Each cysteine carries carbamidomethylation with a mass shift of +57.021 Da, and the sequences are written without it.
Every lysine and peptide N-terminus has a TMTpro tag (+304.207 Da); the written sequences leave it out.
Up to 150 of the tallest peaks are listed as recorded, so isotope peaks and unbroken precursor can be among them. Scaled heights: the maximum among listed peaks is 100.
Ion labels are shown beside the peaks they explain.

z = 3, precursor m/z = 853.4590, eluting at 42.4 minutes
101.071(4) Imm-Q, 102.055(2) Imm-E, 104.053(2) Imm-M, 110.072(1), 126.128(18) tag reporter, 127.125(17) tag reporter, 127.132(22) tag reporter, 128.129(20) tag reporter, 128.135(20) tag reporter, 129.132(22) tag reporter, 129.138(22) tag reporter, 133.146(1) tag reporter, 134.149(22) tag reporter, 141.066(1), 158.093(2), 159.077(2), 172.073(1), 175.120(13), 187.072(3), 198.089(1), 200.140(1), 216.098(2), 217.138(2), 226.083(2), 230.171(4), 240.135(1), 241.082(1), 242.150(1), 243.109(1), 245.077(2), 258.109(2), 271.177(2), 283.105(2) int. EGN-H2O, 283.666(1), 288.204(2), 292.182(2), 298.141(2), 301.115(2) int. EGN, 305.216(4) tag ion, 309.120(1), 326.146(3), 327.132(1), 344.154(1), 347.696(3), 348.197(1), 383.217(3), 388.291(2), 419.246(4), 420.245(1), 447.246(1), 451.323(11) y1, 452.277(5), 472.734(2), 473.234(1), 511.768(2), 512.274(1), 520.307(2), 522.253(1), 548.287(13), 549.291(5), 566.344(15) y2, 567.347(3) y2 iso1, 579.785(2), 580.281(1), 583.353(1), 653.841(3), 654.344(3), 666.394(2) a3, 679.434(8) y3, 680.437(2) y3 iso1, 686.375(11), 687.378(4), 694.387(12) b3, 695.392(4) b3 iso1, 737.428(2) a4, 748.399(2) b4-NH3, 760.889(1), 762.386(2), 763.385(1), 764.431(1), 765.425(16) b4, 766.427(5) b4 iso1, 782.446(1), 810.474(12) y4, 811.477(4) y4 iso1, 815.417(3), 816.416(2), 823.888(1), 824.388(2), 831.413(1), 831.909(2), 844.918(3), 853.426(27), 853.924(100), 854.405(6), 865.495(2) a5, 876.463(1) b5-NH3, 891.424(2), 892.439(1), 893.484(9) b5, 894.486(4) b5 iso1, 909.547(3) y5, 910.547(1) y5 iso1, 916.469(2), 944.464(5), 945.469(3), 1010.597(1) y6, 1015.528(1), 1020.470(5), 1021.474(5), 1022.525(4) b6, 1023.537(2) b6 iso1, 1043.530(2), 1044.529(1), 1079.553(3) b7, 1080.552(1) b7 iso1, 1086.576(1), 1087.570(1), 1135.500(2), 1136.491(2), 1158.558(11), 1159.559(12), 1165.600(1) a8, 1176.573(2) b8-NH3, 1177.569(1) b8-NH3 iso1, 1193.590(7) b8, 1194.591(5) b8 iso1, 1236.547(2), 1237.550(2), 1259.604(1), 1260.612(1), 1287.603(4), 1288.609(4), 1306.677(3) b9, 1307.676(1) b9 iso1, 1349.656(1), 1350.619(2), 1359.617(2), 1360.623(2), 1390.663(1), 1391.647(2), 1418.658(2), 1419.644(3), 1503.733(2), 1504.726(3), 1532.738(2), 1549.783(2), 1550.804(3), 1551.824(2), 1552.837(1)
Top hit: FNQAQEGNIQNTVMLDK
Estimated probability: 99%
Close rivals: -
Formula: C98[13C]14H182N26[15N]4O35S
Monoisotopic mass: 2557.3456 Da
Precursor error: +3.8 ppm
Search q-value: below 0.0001
Protein: Signal transducer and activator of transcription 1 (Stat1, P42225)
Position in protein: 122-138
Measured neutral mass: 2557.355 Da
Residues the ladder does not order: F1-Q3, Q10-N11

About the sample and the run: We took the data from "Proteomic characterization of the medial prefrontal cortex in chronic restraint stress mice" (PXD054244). This sample is of Mus musculus origin. The digesting enzyme was trypsin. The mass spectrometer used for acquisition was Orbitrap Fusion Lumos.